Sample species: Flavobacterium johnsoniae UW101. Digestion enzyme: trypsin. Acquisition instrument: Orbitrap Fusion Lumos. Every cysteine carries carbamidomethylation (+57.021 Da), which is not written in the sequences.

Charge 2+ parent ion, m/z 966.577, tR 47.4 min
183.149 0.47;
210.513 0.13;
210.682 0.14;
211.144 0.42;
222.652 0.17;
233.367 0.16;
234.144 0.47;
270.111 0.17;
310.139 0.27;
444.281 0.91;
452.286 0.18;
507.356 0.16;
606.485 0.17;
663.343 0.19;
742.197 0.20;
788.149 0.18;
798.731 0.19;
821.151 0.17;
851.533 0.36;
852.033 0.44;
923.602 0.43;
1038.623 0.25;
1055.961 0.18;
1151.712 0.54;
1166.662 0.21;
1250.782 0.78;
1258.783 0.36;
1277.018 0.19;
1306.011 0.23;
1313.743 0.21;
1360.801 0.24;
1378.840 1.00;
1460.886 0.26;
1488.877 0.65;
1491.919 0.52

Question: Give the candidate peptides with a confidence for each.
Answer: ETPLIQVIDRPILPLSK
Assignment confidence: secure

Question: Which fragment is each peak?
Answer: {"234.144": "y2", "444.281": "y4", "923.602": "y8", "1038.623": "y9", "1151.712": "y10", "1250.782": "y11", "1378.840": "y12", "1491.919": "y13", "851.533": "y15^2", "1488.877": "b13", "310.139": "b3-18", "1460.886": "a13", "183.149": "internal PL-28", "211.144": "internal PL", "452.286": "internal PLIQ", "852.033": "y15^2+i"}

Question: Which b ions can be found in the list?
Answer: b13.

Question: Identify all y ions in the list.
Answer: y2, y4, y8, y9, y10, y11, y12, y13 and y15.